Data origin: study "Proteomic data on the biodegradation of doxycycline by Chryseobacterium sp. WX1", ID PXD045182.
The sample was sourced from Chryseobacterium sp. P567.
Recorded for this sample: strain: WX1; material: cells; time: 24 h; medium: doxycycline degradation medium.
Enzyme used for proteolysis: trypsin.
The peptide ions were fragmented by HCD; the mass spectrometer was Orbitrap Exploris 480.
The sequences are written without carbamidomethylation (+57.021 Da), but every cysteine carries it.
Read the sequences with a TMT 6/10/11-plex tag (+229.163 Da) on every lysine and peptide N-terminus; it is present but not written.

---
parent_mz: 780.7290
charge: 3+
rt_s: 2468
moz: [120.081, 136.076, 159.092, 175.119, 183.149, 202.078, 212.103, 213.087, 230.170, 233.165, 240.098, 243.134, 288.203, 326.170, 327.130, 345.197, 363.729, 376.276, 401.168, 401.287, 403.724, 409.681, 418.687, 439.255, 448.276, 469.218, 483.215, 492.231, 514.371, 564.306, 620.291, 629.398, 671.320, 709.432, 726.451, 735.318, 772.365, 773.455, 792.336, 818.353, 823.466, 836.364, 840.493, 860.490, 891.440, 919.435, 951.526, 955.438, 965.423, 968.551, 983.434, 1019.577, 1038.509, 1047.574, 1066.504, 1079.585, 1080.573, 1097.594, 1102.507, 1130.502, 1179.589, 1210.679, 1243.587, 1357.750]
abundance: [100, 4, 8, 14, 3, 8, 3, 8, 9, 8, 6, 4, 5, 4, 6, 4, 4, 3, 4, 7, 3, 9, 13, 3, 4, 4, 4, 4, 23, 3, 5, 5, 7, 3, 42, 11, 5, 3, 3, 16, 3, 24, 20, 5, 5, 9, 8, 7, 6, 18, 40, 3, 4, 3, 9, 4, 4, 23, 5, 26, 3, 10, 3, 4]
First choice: DM[Oxidation]QDTFFIEQNPDILLR
ID confidence: very strong
Elemental formula: C101[13C]4H163N24[15N]O33S; Error: -0.8 ppm; Cleavages seen: 16 of 16
Ions assigned: 120.081 = imm F, 175.119 = y1, 212.103 = int. NP, 213.087 = int. PD, 230.170 = intact tag, 243.134 = int. IE, 288.203 = y2, 326.170 = int. PDI, 327.130 = int. NPD, 345.197 = b1, 363.729 = y6²⁺, 401.287 = y3, 439.255 = int. PDIL, 492.231 = b2, 514.371 = y4, 620.291 = b3, 629.398 = y5, 671.320 = b4-CH4SO, 726.451 = y6, 735.318 = b4, 772.365 = b5-CH4SO, 818.353 = b5-H2O, 823.466 = y7-NH3, 836.364 = b5, 840.493 = y7, 919.435 = b6-CH4SO, 951.526 = y8-NH3, 955.438 = a6, 965.423 = b6-H2O, 968.551 = y8, 983.434 = b6, 1066.504 = b7-CH4SO, 1079.585 = y9-H2O, 1080.573 = y9-NH3, 1097.594 = y9, 1102.507 = a7, 1130.502 = b7, 1179.589 = b8-CH4SO, 1210.679 = y10, 1243.587 = b8, 1357.750 = y11